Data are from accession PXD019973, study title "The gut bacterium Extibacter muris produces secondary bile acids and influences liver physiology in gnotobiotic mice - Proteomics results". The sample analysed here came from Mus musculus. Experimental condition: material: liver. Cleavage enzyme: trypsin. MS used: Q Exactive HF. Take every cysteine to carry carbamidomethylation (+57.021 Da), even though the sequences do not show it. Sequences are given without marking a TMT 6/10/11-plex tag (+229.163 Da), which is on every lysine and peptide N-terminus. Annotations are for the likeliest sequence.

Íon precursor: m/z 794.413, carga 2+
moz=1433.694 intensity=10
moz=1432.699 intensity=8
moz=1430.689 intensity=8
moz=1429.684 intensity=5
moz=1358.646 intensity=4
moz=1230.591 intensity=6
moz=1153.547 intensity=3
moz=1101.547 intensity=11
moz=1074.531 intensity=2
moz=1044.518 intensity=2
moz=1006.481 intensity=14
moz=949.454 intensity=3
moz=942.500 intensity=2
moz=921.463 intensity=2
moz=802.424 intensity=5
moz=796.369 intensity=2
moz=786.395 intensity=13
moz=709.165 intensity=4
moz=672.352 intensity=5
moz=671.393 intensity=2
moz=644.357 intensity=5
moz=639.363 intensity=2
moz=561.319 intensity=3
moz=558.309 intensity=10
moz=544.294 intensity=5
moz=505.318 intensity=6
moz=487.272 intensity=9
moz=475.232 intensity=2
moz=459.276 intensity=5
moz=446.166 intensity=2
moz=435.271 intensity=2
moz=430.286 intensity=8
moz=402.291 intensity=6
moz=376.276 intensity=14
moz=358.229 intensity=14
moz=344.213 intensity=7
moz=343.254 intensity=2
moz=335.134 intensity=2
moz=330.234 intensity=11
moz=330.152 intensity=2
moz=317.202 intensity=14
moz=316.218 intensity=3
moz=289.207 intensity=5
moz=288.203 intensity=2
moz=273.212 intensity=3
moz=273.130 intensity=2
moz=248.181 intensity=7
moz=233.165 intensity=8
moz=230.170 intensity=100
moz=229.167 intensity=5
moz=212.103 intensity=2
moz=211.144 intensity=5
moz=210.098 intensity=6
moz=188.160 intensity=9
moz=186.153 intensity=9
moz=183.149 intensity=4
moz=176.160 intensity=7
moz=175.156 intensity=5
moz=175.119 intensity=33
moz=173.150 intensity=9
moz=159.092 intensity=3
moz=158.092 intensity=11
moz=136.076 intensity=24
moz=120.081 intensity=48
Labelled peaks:
imm F 120.081
imm Y 136.076
y1-NH3 158.092
y1 175.119
whole tag 230.170
y2 288.203
a1 330.234
internal NYG 335.134
b1 358.229
y3 435.271
a2 459.276
b2 487.272
b3 544.294
y5 639.363
a4 644.357
b4 672.352
b5 786.395
y6 802.424
a6 921.463
b6 949.454
b7 1006.481
y8 1044.518
y9 1101.547
b8 1153.547
y10 1230.591
ID: QEGQNYGFFLR
Probability correct: 0.99
PTMs: only the fixed ones | Theoretical neutral mass: 1586.8044 Da | Source protein: Na(+)/H(+) exchange regulatory cofactor NHE-RF3 (Pdzk1, Q9JIL4) | Measured neutral mass: 1586.811 Da | Stretches of unproven order: none